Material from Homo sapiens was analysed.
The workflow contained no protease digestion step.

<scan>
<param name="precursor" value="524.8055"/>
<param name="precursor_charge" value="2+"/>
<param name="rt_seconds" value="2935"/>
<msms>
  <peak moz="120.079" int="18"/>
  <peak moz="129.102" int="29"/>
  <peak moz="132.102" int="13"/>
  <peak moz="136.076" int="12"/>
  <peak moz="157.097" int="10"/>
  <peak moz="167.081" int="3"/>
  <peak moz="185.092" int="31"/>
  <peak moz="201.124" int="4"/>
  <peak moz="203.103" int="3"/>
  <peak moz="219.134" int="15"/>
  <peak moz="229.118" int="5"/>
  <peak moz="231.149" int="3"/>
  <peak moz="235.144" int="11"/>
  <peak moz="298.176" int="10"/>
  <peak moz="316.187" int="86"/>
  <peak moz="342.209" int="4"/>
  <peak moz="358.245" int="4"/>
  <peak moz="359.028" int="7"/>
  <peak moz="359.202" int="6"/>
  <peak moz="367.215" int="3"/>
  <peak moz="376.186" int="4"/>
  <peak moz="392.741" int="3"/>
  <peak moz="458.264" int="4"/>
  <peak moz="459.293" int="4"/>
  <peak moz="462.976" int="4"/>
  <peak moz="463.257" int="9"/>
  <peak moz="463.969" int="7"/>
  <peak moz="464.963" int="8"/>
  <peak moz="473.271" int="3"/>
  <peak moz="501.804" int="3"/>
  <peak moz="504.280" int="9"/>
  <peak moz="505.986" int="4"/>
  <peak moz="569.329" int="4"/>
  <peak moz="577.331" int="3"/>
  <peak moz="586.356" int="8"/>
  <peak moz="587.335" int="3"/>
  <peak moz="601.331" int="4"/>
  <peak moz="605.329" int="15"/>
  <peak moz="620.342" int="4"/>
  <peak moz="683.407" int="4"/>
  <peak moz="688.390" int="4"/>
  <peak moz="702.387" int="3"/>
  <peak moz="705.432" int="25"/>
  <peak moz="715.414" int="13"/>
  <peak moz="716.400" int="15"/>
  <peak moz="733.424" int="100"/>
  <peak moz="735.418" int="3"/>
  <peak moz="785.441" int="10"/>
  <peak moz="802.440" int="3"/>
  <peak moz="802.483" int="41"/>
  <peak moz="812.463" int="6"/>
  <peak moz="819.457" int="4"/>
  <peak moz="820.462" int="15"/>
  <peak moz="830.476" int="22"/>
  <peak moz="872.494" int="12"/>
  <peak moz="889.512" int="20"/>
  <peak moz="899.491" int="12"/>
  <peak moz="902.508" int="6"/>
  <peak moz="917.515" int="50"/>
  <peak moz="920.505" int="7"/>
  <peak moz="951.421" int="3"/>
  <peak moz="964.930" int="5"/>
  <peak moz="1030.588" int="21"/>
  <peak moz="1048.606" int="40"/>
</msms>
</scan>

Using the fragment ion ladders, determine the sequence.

Precursor record: m/z 524.8055 | charge 2+ | neutral mass 1047.596 Da.

y ions read from the C-terminal end; the starting point is water plus a proton (19.018):
y1 132.102: +113.084 = L/I
y2 219.134: +87.032 = S
y3 316.187: +97.053 = P
y4 463.257: +147.070 = F
y? 819.457: +356.200 = an unresolved gap
y? 920.505: +101.048 = T
From the last y ion up to MH+: 128.10 = K

From a start of one proton (1.007), the b ions read from the N-terminal end:
b? 358.245: +357.238 = an unresolved gap
b? 473.271: +115.026 = D
b? 586.356: +113.085 = L/I
b? 733.424: +147.068 = F
b? 830.476: +97.052 = P
b? 917.515: +87.039 = S
Difference between MH+ less water and the last b ion: 113.08 = L/I

Joining the ladders at b 358.245 and y 819.457: 128.09 = K

KTKDLFPSL matches; calculated mass 1047.596 Da. The masses do not tell L from I, so that choice is not read from the ladders.

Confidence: near certain, 99%
Explained peaks: 132.102: y1, 219.134: y2, 316.187: y3, 463.257: y4, 819.457: y7, 920.505: y8, 358.245: b3, 473.271: b4, 586.356: b5, 733.424: b6, 367.215: b6(2+), 830.476: b7, 917.515: b8, 201.124: y2-18, 298.176: y3-18, 802.440: y7-17, 569.329: b5-17, 715.414: b6-18, 716.400: b6-17, 812.463: b7-18, 899.491: b8-18, 705.432: a6, 802.483: a7, 889.512: a8, 1048.606: precursor, 157.097: int. PS-28, 167.081: int. PS-18, 185.092: int. PS, 229.118: int. DL, 376.186: int. DLF, 458.264: int. TKDL, 504.280: int. KDLF, 120.079: immonium F